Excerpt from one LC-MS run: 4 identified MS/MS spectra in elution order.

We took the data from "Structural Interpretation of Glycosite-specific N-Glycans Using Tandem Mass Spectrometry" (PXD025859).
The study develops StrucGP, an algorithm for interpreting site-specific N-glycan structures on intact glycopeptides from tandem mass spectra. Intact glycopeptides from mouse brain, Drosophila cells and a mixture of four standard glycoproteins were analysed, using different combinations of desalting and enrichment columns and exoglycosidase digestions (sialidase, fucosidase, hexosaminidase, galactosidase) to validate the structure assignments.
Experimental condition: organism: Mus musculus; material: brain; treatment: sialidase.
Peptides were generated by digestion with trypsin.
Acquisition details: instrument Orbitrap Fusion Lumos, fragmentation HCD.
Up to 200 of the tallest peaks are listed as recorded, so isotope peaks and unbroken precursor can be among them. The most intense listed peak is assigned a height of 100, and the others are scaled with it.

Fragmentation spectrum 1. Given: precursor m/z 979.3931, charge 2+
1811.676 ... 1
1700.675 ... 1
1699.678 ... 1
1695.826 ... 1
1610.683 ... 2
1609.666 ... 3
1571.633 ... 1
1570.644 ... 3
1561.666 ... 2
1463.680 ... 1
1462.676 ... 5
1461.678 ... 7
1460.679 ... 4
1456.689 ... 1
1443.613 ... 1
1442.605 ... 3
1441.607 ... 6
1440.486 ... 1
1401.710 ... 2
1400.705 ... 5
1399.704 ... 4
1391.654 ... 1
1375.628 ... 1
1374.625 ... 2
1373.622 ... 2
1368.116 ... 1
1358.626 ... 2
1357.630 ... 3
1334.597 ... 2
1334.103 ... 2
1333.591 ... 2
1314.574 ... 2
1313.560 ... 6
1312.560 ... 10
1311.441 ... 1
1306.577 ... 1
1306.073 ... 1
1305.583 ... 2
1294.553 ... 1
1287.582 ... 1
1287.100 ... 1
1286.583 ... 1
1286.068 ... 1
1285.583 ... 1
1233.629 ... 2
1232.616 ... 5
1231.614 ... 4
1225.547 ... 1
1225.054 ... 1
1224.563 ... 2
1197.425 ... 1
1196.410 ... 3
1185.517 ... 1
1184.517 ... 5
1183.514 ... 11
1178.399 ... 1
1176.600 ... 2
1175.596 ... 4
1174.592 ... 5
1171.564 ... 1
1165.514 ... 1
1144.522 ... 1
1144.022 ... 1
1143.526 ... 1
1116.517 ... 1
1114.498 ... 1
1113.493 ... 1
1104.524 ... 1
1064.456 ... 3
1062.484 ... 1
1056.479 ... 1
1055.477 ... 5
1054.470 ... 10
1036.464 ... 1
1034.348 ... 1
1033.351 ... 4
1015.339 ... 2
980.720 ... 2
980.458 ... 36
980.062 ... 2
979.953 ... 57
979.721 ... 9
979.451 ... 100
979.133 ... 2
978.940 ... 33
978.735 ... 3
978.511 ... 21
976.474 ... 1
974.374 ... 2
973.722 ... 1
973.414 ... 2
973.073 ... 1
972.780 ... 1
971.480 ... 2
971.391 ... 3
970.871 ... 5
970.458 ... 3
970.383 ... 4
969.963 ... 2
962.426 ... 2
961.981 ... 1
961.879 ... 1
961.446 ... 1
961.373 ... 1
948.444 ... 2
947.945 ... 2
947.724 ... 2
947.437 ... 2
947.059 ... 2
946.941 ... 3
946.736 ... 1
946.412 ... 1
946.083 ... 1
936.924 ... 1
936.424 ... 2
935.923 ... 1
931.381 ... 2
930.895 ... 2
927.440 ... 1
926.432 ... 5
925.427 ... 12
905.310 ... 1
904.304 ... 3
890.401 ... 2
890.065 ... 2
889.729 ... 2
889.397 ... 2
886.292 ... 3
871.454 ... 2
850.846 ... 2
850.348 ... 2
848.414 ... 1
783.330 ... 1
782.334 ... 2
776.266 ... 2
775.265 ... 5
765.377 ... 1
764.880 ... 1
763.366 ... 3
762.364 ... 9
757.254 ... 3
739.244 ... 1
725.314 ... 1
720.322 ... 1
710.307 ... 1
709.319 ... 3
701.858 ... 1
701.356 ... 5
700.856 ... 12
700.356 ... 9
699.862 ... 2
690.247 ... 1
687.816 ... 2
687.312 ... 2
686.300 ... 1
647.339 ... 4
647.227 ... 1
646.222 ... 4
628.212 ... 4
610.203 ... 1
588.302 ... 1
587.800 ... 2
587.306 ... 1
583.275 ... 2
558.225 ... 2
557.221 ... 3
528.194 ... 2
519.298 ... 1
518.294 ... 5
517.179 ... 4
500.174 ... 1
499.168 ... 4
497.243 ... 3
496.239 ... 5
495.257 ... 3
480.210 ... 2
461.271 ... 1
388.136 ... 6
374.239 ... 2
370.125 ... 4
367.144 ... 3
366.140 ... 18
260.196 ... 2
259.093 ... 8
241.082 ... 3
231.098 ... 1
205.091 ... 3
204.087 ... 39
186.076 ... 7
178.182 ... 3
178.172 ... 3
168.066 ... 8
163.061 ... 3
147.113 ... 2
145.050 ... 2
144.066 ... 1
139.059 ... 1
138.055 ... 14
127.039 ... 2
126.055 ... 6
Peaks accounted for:
147.11 → y1+ +K
260.20 → y2+ +L
374.24 → y3+ +N
461.27 → y4+ +S
518.29 → y5+ +G
647.34 → y6+ +E
762.36 → y7+ +D
925.43 → y8+ +Y
1054.47 → y9+ +E
1183.51 → y10+ +E
1312.56 → y11+ +E
1441.61 → y12+ +E
1570.64 → y13+ +E
1699.68 → y14+ +E
850.35 → y14++
259.09 → b2+ +EE
388.14 → b3+ +E
517.18 → b4+ +E
646.22 → b5+ +E
775.27 → b6+ +E
904.30 → b7+ +E
1033.35 → b8+ +E
1196.41 → b9+ +Y
1311.44 → b10+ +D
1440.49 → b11+ +E
1811.68 → b15+
1036.46 → y9-H2O+
1294.55 → y11-H2O+
241.08 → b2-H2O+
370.13 → b3-H2O+
499.17 → b4-H2O+
628.21 → b5-H2O+
757.25 → b6-H2O+
886.29 → b7-H2O+
1015.34 → b8-H2O+
1178.40 → b9-H2O+
231.10 → a2+
970.38 → prec-H2O++
970.87 → prec-NH3++
500.17 → b4-H2O+ iso1
519.30 → y5+ iso1
647.23 → b5+ iso1
763.37 → y7+ iso1
776.27 → b6+ iso1
850.85 → y14++ iso1
905.31 → b7+ iso1
926.43 → y8+ iso1
927.44 → y8+ iso2
1034.35 → b8+ iso1
1055.48 → y9+ iso1
1056.48 → y9+ iso2
1184.52 → y10+ iso1
1185.52 → y10+ iso2
1313.56 → y11+ iso1
1314.57 → y11+ iso2
1442.61 → y12+ iso1
1443.61 → y12+ iso2
1700.68 → y14+ iso1
Leading candidate: EEEEEEEEYDEGSNLK, probability 99%
Calculated mass: 1956.7596 Da
Error: +6.1 ppm

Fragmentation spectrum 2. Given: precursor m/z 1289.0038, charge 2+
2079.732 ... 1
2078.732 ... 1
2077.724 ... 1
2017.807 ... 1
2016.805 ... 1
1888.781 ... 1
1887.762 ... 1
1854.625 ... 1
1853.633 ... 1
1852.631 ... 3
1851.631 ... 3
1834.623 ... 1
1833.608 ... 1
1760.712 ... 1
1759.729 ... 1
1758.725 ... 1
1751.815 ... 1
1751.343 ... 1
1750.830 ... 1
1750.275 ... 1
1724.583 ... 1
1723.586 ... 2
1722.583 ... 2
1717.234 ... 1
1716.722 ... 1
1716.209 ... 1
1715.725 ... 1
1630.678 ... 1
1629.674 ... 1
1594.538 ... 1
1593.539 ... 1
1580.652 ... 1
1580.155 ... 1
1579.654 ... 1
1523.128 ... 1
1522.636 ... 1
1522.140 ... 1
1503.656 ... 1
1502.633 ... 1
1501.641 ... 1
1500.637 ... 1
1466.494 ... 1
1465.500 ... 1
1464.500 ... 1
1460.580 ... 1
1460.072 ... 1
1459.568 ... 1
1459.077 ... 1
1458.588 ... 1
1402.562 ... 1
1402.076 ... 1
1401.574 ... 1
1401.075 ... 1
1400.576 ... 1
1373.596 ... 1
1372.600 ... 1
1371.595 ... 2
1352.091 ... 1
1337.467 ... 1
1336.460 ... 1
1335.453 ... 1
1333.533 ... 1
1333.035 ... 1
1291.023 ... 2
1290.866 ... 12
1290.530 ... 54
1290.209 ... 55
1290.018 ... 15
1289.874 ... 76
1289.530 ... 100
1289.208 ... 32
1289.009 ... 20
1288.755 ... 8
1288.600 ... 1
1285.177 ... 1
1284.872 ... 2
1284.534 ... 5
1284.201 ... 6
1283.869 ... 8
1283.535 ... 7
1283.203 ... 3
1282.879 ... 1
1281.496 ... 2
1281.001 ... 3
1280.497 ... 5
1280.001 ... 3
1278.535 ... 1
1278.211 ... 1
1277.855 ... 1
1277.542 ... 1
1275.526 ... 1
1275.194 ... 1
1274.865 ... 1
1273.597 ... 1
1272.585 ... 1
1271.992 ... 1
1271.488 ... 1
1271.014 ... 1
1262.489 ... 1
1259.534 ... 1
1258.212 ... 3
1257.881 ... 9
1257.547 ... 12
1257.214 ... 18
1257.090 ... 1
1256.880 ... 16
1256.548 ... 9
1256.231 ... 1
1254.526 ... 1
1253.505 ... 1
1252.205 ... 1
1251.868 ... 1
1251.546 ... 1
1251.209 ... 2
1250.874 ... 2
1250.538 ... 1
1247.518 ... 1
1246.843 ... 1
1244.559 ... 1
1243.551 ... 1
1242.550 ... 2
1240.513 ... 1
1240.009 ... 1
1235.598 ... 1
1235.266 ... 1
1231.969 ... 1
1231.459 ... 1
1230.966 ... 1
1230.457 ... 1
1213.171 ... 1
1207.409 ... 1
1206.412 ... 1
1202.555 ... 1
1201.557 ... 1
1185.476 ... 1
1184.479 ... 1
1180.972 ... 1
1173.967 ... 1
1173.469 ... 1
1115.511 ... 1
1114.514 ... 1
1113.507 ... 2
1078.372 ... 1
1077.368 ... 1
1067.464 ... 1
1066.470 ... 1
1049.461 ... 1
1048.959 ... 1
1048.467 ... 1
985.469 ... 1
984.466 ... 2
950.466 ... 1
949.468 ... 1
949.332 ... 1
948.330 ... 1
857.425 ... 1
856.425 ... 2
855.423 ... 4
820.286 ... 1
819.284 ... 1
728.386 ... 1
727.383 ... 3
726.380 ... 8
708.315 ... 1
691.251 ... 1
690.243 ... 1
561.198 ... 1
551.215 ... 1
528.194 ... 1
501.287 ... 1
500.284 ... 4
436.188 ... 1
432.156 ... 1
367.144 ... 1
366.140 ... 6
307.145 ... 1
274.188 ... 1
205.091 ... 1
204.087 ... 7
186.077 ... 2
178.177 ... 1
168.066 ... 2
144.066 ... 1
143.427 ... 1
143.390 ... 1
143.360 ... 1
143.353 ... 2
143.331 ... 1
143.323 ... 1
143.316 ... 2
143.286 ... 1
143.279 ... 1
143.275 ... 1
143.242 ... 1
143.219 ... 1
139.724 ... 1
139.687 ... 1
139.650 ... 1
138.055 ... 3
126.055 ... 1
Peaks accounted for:
274.19 → y2+ +RV
500.28 → y4+ +PE
726.38 → y6+ +PE
855.42 → y7+ +E
984.47 → y8+ +E
1113.51 → y9+ +E
1242.55 → y10+ +E
1371.60 → y11+ +E
1500.64 → y12+ +E
1629.67 → y13+ +E
1758.73 → y14+ +E
1887.76 → y15+ +E
2016.81 → y16+ +E
1173.47 → y19++ +AEE
432.16 → b4+
561.20 → b5+ +E
690.24 → b6+ +E
819.28 → b7+ +E
948.33 → b8+ +E
1077.37 → b9+ +E
1206.41 → b10+ +E
1335.45 → b11+ +E
1464.50 → b12+ +E
1593.54 → b13+ +E
1722.58 → b14+ +E
1851.63 → b15+ +E
2077.72 → b17+ +PE
1230.46 → b20++ +PER
1833.61 → b15-H2O+
1280.00 → prec-H2O++
1280.50 → prec-NH3++
1289.01 → prec++
501.29 → y4+ iso1
691.25 → b6+ iso1
727.38 → y6+ iso1
728.39 → y6+ iso2
820.29 → b7+ iso1
856.43 → y7+ iso1
857.43 → y7+ iso2
949.33 → b8+ iso1
985.47 → y8+ iso1
1078.37 → b9+ iso1
1114.51 → y9+ iso1
1115.51 → y9+ iso2
1173.97 → y19++ iso1
1207.41 → b10+ iso1
1230.97 → b20++ iso1
1231.46 → b20++ iso2
1231.97 → b20++ iso3
1243.55 → y10+ iso1
1244.56 → y10+ iso2
1281.00 → prec-NH3++ iso1
1281.50 → prec-NH3++ iso2
1336.46 → b11+ iso1
1337.47 → b11+ iso2
1372.60 → y11+ iso1
1373.60 → y11+ iso2
1465.50 → b12+ iso1
1466.49 → b12+ iso2
1501.64 → y12+ iso1
1502.63 → y12+ iso2
1594.54 → b13+ iso1
1630.68 → y13+ iso1
1723.59 → b14+ iso1
1724.58 → b14+ iso2
1759.73 → y14+ iso1
1834.62 → b15-H2O+ iso1
1852.63 → b15+ iso1
1853.63 → b15+ iso2
1854.63 → b15+ iso3
1888.78 → y15+ iso1
2017.81 → y16+ iso1
2078.73 → b17+ iso1
2079.73 → b17+ iso2
Leading candidate: AC[Carbamidomethyl]AEEEEEEEEEEEEPEPERV, probability 99%
Calculated mass: 2575.9868 Da
Error: +2.4 ppm
Protein: Methyl-CpG-binding domain protein 3 (Mbd3, Q9Z2D8)
Residues: 265-285

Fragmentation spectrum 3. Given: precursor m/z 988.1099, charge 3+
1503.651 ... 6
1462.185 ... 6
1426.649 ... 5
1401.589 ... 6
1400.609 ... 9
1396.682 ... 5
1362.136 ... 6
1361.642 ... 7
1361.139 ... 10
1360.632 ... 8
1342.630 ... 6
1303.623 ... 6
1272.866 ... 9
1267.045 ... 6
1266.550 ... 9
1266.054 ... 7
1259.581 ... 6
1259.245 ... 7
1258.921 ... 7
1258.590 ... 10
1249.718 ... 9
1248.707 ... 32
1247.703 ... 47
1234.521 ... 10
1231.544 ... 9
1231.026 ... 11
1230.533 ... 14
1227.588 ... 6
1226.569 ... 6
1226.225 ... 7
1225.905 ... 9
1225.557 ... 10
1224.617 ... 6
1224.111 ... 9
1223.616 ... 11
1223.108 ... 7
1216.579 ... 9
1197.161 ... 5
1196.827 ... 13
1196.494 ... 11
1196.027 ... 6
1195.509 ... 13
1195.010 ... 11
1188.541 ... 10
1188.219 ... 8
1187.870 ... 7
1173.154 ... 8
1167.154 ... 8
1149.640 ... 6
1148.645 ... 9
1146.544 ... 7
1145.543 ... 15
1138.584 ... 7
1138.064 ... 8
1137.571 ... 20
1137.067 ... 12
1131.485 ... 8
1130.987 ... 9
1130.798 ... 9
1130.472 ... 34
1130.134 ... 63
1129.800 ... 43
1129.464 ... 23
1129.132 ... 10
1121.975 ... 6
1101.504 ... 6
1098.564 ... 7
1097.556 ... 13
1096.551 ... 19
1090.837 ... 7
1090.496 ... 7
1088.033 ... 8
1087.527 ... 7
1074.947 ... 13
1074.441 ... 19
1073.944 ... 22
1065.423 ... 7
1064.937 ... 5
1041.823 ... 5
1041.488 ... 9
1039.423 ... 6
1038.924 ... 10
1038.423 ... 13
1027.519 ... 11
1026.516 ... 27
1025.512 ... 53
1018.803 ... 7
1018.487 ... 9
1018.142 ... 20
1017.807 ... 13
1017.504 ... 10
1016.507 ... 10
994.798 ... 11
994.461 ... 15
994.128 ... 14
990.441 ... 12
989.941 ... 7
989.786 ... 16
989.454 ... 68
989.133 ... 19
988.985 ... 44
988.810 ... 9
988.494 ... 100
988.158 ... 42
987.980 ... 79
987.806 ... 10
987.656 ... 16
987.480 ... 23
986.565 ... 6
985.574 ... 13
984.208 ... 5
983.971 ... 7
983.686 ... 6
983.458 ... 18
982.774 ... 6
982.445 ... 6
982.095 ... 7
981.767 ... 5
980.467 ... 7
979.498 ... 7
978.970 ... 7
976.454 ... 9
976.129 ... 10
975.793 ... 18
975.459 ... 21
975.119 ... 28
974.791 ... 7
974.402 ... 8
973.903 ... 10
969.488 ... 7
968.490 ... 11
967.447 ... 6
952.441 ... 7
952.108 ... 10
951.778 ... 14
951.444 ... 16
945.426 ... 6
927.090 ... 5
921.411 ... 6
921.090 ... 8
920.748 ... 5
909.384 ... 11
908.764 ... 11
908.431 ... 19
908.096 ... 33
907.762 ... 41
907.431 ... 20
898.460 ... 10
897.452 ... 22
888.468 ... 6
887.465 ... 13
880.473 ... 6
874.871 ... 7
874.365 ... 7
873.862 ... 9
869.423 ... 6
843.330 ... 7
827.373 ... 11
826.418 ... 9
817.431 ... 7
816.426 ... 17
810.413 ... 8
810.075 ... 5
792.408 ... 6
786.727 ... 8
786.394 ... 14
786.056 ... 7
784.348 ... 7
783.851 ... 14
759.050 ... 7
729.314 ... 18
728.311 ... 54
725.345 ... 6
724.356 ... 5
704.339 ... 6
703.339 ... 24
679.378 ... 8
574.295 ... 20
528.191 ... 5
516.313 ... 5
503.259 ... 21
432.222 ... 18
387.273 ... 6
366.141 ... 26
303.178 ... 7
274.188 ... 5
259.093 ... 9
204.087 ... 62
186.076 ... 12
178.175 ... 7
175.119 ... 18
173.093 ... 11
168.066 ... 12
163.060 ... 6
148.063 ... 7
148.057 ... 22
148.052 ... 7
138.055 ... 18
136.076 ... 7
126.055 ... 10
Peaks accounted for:
175.12 → y1+ +R
303.18 → y2+ +Q
432.22 → y3+ +E
503.26 → y4+ +A
574.30 → y5+ +A
703.34 → y6+ +E
816.43 → y7+ +L
887.47 → y8+ +A
1016.51 → y9+ +E
1145.54 → y10+ +E
1216.58 → y11+ +A
1101.50 → b9+
1230.53 → b10+ +E
873.86 → b14++
909.38 → b15++ +A
973.90 → b16++ +E
1038.42 → b17++ +E
1073.94 → b18++ +A
1195.01 → b20++ +LE
1266.05 → b22++ +AA
1064.94 → b18-H2O++
1065.42 → b18-NH3++
1121.98 → b19-NH3++
982.45 → prec-NH3+++
704.34 → y6+ iso1
817.43 → y7+ iso1
874.37 → b14++ iso1
874.87 → b14++ iso2
888.47 → y8+ iso1
974.40 → b16++ iso1
982.77 → prec-NH3+++ iso1
1017.50 → y9+ iso1
1038.92 → b17++ iso1
1039.42 → b17++ iso2
1074.44 → b18++ iso1
1074.95 → b18++ iso2
1146.54 → y10+ iso1
1195.51 → b20++ iso1
1231.54 → b10+ iso1
1266.55 → b22++ iso1
1267.05 → b22++ iso2
Leading candidate: ILSDREEEEEEEEEAEEALEAAEQR, probability 99%
Calculated mass: 2961.2847 Da
Error: +7.8 ppm
Protein: 1-phosphatidylinositol 4,5-bisphosphate phosphodiesterase delta-3 (Plcd3, Q8K2J0)
Residues: 490-514

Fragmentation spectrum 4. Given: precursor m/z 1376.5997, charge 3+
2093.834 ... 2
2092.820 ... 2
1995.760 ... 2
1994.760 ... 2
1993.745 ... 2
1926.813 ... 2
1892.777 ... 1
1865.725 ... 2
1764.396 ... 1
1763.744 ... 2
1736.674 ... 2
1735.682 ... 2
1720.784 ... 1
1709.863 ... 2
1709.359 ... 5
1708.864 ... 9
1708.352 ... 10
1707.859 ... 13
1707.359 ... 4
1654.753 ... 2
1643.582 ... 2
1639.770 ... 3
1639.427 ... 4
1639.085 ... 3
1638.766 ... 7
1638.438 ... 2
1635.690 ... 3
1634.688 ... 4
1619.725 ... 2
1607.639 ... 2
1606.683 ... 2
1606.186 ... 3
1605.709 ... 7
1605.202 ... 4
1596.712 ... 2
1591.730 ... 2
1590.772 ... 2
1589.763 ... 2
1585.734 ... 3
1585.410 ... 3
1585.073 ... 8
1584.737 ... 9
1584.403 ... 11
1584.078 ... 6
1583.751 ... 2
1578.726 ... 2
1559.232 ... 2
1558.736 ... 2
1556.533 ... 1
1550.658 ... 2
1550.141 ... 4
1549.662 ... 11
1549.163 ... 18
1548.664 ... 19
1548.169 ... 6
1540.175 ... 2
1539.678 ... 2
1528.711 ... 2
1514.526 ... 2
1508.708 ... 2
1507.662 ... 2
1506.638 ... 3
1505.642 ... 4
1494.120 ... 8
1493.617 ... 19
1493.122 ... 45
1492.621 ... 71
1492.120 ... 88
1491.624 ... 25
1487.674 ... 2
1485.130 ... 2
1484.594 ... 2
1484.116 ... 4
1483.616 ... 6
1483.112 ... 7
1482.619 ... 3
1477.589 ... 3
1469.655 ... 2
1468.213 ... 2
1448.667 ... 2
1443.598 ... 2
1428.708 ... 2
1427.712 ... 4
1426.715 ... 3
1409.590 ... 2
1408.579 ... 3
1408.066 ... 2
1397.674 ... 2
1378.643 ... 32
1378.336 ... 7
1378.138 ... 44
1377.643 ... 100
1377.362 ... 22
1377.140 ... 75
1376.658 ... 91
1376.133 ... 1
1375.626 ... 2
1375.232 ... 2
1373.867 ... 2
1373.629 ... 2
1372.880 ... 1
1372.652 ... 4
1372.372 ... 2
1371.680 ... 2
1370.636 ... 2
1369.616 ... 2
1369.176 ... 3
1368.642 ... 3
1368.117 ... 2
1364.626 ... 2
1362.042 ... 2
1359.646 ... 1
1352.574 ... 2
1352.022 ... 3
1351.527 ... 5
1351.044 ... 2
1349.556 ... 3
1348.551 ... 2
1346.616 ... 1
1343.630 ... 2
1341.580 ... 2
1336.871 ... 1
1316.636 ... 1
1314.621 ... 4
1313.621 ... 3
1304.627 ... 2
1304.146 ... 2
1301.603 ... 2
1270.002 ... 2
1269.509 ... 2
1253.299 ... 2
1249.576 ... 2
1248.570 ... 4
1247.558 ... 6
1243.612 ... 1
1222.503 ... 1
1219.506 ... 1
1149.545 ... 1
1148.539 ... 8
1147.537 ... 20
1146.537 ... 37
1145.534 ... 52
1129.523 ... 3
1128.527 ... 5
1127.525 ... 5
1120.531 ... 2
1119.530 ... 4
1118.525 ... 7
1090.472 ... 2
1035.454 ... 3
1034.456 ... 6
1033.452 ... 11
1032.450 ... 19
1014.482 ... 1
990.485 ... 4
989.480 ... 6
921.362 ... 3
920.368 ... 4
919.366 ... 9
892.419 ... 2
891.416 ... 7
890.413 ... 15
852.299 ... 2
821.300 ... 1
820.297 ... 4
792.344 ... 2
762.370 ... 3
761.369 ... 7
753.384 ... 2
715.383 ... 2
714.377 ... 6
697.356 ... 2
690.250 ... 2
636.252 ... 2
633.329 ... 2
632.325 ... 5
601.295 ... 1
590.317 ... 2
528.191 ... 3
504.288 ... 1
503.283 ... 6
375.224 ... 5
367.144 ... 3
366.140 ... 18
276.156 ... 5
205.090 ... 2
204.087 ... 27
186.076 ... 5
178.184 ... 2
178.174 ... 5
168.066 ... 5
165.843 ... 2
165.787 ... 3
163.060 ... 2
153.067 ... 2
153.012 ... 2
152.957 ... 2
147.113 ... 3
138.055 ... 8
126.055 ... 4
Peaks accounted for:
147.11 → y1+ +K
276.16 → y2+ +E
375.22 → y3+ +V
503.28 → y4+ +Q
632.33 → y5+ +E
761.37 → y6+ +E
890.41 → y7+ +E
989.48 → y8+ +V
1118.53 → y9+ +E
1247.56 → y10+ +E
1505.64 → y12+ +EE
1634.69 → y13+ +E
1763.74 → y14+ +E
1892.78 → y15+ +E
1269.51 → y20++
1351.04 → y21++ +Y
1491.62 → y24++ +PAL
1548.17 → y25++ +L
820.30 → b8+
919.37 → b9+ +V
1032.45 → b10+ +L
1145.53 → b11+ +L
1313.62 → b13+ +PA
1426.72 → b14+ +L
1589.76 → b15+ +Y
1482.62 → y24-H2O++
1483.11 → y24-NH3++
1127.53 → b11-H2O+
504.29 → y4+ iso1
633.33 → y5+ iso1
762.37 → y6+ iso1
821.30 → b8+ iso1
891.42 → y7+ iso1
892.42 → y7+ iso2
920.37 → b9+ iso1
990.49 → y8+ iso1
1033.45 → b10+ iso1
1034.46 → b10+ iso2
1035.45 → b10+ iso3
1119.53 → y9+ iso1
1120.53 → y9+ iso2
1128.53 → b11-H2O+ iso1
1129.52 → b11-H2O+ iso2
1146.54 → b11+ iso1
1147.54 → b11+ iso2
1148.54 → b11+ iso3
1248.57 → y10+ iso1
1249.58 → y10+ iso2
1270.00 → y20++ iso1
1314.62 → b13+ iso1
1427.71 → b14+ iso1
1428.71 → b14+ iso2
1483.62 → y24-NH3++ iso1
1484.12 → y24-NH3++ iso2
1492.12 → y24++ iso1
1492.62 → y24++ iso2
1493.12 → y24++ iso3
1506.64 → y12+ iso1
1548.66 → y25++ iso1
1549.16 → y25++ iso2
1549.66 → y25++ iso3
1590.77 → b15+ iso1
1635.69 → y13+ iso1
Leading candidate: GMQAMDGEVLLPALYEEEEEEEEEEEEVEEEQVEK picked at isotope +1, probability 90%
Calculated mass: 4125.7454 Da